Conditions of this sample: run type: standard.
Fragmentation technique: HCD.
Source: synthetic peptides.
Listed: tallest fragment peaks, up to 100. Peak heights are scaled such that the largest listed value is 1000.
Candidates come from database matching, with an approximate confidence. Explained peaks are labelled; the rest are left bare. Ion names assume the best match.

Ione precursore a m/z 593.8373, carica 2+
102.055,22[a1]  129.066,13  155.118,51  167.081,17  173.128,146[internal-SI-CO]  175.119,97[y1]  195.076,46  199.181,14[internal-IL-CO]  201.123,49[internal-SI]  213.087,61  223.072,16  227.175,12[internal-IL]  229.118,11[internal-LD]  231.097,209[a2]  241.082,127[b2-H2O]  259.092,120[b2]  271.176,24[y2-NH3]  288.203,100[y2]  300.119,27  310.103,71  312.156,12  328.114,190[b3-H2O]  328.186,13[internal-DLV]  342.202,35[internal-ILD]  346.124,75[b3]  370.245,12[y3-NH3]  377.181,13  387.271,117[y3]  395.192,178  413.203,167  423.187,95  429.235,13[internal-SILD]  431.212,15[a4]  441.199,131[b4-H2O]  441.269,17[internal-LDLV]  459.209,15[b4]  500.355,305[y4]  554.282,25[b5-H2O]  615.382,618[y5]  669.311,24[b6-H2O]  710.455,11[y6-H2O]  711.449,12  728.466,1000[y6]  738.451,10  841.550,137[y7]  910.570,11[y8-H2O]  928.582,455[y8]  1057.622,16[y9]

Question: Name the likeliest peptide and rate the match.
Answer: EESILDLVLR
Posterior probability: 99%
Not ruled out: none

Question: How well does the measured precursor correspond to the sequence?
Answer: Computed m/z 593.8375, giving -0.4 ppm error.

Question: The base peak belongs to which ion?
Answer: That's y6 at m/z 728.466, in other words the last 6 residues (LDLVLR), charge 1+.

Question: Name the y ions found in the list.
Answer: y1, y2, y3, y4, y5, y6, y7, y8 and y9.

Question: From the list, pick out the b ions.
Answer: b2, b3 and b4.